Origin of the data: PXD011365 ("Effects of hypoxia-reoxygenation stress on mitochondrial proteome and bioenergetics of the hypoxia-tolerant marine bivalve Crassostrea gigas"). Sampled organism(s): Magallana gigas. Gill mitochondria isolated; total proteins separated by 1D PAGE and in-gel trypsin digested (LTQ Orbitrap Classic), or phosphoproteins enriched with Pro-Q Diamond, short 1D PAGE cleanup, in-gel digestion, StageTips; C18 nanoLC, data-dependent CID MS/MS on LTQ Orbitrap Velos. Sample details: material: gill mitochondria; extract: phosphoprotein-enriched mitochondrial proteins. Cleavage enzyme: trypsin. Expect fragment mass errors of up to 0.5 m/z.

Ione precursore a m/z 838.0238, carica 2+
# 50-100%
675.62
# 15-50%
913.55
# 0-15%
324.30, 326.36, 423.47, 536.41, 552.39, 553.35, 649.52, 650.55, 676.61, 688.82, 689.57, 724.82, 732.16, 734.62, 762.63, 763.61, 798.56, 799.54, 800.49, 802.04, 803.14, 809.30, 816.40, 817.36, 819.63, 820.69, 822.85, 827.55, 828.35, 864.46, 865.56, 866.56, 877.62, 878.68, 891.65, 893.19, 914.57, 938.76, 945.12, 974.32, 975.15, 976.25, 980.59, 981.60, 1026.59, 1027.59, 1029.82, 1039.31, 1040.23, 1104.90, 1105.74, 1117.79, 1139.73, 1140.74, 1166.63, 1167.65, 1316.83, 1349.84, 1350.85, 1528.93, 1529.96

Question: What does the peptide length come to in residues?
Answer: Residue count: 15.

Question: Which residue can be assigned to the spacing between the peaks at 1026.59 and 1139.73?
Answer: The distance between the peaks is 113.14, which fits the residue mass of leucine or isoleucine (L/I), 113.08.

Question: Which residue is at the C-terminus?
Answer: That is lysine (K).

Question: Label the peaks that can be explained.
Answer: 536.41 = b5, 649.52 = b6, 650.55 = b6 isotope, 675.62 = y12^2, 732.16 = y13^2, 762.63 = b7, 763.61 = b7 isotope, 798.56 = y7, 799.54 = y7 isotope, 877.62 = b8, 878.68 = b8 isotope, 913.55 = y8, 914.57 = y8 isotope, 1026.59 = y9, 1027.59 = y9 isotope, 1139.73 = y10, 1140.74 = y10 isotope, 1316.83 = b12, 1349.84 = y12, 1350.85 = y12 isotope, 1528.93 = b14

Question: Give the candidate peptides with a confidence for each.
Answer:
1. VLIPLLLDPDNLIVK (very strong, 99%)

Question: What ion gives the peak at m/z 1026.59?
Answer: m/z 1026.59 represents y9, namely the last 9 residues (LDPDNLIVK), charge 1+.

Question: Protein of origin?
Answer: GB1/RHD3-type G domain-containing protein (A0A8W8I303), residues 294 to 308 (shared; other genes: 1).